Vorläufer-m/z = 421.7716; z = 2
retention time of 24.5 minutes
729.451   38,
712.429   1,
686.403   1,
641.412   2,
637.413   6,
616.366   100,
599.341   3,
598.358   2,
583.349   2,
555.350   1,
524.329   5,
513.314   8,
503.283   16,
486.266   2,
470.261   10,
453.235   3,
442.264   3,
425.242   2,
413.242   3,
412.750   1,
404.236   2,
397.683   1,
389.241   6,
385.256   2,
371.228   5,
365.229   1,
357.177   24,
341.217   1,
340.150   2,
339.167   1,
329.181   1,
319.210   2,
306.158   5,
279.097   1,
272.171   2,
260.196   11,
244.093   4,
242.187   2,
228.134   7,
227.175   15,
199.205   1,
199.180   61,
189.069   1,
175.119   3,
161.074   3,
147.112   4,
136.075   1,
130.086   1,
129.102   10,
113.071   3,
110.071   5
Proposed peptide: IILNELK
Confidence in the match: 99%
Modifications: none; Chemical formula: C39H71N9O11; Calculated monoisotopic mass: 841.5273 Da; Precursor mass error: +1.6 ppm; Bond coverage: 6 of 6; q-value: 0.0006; Protein match: Uncharacterized protein (Amuc_1717, B2UMH9); Order taken from the database: none
Annotation:
mz,ion
616.366,y(5)+
199.180,a(2)+
729.451,y(6)+
357.177,internal LNE
503.283,y(4)+
227.175,b(2)+
260.196,y(2)+
129.102,y(1)-H2O+
470.261,internal ILNE
228.134,internal LN
389.241,y(3)+
371.228,y(3)-H2O+
244.093,internal NE
147.112,y(1)+
599.341,y(5)-NH3+
598.358,y(5)-H2O+
583.349,b(5)+
242.187,y(2)-H2O+
341.217,internal ILN
339.167,internal LNE-H2O
712.429,y(6)-NH3+
130.086,y(1)-NH3+
555.350,a(5)+
365.229,y(6)++

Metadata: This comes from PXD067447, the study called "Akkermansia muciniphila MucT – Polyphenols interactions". The specimen is from Akkermansia muciniphila ATCC BAA-835. Sample details: strain: MucT (ATCC BAA-835); material: cells; medium: basal medium; treatment: vehicle control; time: 12 h. The proteins underwent trypsin digestion. Mass spectrometer Orbitrap Exploris 480, fragmentation HCD.